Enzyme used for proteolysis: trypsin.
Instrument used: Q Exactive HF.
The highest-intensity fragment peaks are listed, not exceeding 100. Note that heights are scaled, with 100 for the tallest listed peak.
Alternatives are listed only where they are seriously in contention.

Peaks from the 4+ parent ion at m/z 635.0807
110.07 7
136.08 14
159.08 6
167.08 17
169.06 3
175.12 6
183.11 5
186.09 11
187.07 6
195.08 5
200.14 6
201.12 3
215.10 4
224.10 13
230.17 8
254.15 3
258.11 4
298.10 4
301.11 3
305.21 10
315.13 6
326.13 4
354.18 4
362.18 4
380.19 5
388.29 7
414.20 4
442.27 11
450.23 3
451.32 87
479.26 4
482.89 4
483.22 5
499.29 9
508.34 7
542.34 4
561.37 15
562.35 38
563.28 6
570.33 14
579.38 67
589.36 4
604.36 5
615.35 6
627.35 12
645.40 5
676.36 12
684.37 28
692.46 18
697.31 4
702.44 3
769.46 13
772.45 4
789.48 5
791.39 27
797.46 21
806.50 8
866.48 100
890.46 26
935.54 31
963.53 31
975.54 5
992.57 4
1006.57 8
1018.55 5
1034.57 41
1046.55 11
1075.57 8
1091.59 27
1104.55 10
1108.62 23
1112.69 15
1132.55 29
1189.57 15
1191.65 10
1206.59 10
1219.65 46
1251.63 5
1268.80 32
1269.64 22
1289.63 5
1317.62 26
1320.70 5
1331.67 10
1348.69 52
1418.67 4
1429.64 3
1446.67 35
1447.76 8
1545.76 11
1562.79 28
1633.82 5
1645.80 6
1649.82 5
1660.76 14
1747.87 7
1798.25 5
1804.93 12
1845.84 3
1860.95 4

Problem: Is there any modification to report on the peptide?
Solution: Yes: a TMTpro tag on the N-terminus, phosphorylation on S7 and a TMTpro tag on K19.

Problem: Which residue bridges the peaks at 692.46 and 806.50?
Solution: Observed difference: 114.04. Matching residue: asparagine (N). Residue mass: 114.04.

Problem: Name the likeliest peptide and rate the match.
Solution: (tmtpro)-HGAGGIS(ph)PAGQEVDANLQK(tmtpro), probability 0.99

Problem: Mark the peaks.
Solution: y1 +K(tmtpro) (451.32), y2 +Q (579.38), y3 +L (692.46), y4 +N (806.50), y6 +DA (992.57), b1 +(tmtpro)-H (442.27), b2 +G (499.29), b3 +A (570.33), b4 +G (627.35), b5 +G (684.37), b6 +I (797.46), b9 +S(ph)PA (1132.55), b10 +G (1189.57), b11 +Q (1317.62), b12 +E (1446.67), b14 +VD (1660.76), b16 +AN (1845.84), y2-H2O (561.37), y2-NH3 (562.35), y4-NH3 (789.48), y6-NH3 (975.54), b7-H3PO4 (866.48), b8-H3PO4 (963.53), b9-H3PO4 (1034.57), b10-H3PO4 (1091.59), b11-H3PO4 (1219.65), b12-H3PO4 (1348.69), b12-NH3 (1429.64), b13-H3PO4 (1447.76), b14-H3PO4 (1562.79), b15-H3PO4 (1633.82), b16-H3PO4 (1747.87), b17-H3PO4 (1860.95), a3 (542.34), a6 (769.46), a9 (1104.55), a11 (1289.63), a12 (1418.67), int. DA-CO (159.08), int. GQ (186.09), int. DA (187.07), int. VD (215.10), int. QE (258.11), int. DAN (301.11), int. GQE (315.13), int. PAGQ (354.18), int. GQEV (414.20), int. PAGQE (483.22), imm(H) (110.07), cleaved tag (305.21)

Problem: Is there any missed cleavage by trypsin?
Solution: Missed sites: 0.